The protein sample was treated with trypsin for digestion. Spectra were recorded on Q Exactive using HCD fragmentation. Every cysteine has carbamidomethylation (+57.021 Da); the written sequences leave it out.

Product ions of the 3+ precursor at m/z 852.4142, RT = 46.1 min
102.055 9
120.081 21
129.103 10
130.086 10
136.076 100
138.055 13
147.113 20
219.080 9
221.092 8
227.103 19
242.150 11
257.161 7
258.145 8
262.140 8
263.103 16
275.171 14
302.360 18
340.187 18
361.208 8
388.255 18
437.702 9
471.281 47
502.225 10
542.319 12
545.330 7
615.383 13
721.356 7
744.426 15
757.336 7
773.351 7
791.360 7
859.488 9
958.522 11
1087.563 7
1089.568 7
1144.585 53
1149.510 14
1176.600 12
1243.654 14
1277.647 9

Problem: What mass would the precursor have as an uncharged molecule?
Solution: With 1.00728 as the proton mass, (m/z − 1.00728) × 3 = 2554.221 Da.

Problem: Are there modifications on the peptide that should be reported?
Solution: Yes. Present: oxidation on M2.

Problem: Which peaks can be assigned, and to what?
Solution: 136.076 [imm Y]; 1144.585 [y10]; 147.113 [y1]; 388.255 [y3]; 744.426 [y6]; 1243.654 [y11]; 275.171 [y2]; 1149.510 [b12]; 615.383 [y5]; 242.150 [int IQ]; 958.522 [y8]; 129.103 [y1-H2O]; 130.086 [y1-NH3]; 219.080 [b2]; 102.055 [imm E]; 258.145 [y2-NH3]; 221.092 [int GY]; 773.351 [b8-H2O]; 1087.563 [y9]; 791.360 [b8]; 257.161 [y2-H2O]

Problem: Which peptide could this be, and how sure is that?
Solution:
- AM[Oxidation]ADATTLTEAGYVGEDVENIIQK (99%)

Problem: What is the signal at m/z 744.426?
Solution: m/z 744.426 corresponds to y6, i.e. the last 6 residues (ENIIQK), charge 1+.